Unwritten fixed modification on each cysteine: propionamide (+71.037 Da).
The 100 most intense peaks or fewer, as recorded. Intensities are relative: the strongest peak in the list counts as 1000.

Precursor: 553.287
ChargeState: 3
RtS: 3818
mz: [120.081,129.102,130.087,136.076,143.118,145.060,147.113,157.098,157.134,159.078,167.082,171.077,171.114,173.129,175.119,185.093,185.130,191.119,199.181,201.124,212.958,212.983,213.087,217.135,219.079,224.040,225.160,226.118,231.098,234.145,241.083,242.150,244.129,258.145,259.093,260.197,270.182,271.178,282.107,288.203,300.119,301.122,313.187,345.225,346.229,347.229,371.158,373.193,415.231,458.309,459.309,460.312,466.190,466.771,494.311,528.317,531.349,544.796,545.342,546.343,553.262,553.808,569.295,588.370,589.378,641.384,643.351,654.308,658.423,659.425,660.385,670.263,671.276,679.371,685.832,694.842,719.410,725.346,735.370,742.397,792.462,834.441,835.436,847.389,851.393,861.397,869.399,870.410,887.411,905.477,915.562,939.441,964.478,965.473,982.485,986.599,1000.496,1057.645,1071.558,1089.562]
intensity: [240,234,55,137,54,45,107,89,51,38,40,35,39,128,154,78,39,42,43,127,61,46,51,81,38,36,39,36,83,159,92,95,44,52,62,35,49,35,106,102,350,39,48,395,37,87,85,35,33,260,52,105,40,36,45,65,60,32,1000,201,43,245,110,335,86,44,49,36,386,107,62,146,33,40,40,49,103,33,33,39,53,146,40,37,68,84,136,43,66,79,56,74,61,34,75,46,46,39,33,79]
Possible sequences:
1. VGIPSDPSADMGALISK (0.99)
Modified residues: none
Bonds covered: 12 of 16
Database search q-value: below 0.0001
Species: Bos taurus
Precursor neutral mass: 1656.839 Da
Order not fixed by the main ion series: V1-G2, P4-D6, P7-S8
Identified fragments: 300.119 PSD internal | 588.370 y6 | 129.102 a2 | 234.145 y2 | 834.441 y8 | 569.295 b6 | 147.113 y1 | 282.107 PSD-H2O internal | 460.312 y4 | 719.410 y7 | 242.150 GAL internal | 157.098 b2 | 347.229 y3 | 589.378 y6 M+1 | 371.158 DPSA internal | 1089.562 y11 | 905.477 y9 | 939.441 b10 | 531.349 y5 | 130.087 y1-NH3 | 694.842 y14++ | 270.182 b3 | 685.832 y14-H2O++ | 301.122 PSD internal M+1 | 373.193 MGAL internal | 735.370 b8-H2O | 1071.558 y11-H2O

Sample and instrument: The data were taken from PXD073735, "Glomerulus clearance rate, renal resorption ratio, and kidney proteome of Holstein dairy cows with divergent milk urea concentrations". The sample is from Bos taurus. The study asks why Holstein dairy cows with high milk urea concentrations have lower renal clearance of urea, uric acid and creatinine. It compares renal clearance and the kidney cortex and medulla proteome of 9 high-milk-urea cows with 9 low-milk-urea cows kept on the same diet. Proteins were digested with trypsin. MS instrument: Q Exactive HF.